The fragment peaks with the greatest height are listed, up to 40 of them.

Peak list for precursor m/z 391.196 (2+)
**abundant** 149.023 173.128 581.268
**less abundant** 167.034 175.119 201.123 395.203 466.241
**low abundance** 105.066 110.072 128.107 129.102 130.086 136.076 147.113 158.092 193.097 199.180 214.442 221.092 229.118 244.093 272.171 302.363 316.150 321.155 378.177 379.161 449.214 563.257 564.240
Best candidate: SIDAGYR (confidence 95%)
PTMs: none
Matched intensity: 75%
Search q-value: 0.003
Residues whose order the peaks leave open: S1-I2, G5-Y6
What each peak is: 173.128 is a2; 581.268 is y5; 466.241 is y4; 201.123 is b2; 175.119 is y1; 395.203 is y3; 136.076 is immonium Y; 564.240 is y5-NH3; 316.150 is b3; 378.177 is y3-NH3; 563.257 is y5-H2O; 321.155 is y2-NH3; 158.092 is y1-NH3; 244.093 is internal-DAG; 193.097 is internal-GY-CO; 229.118 is internal-ID; 449.214 is y4-NH3; 221.092 is internal-GY

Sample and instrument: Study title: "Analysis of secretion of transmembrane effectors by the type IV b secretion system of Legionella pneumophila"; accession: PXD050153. Sample: Legionella pneumophila. Proteolysis was carried out with trypsin. MS/MS on Q Exactive, fragmentation by HCD.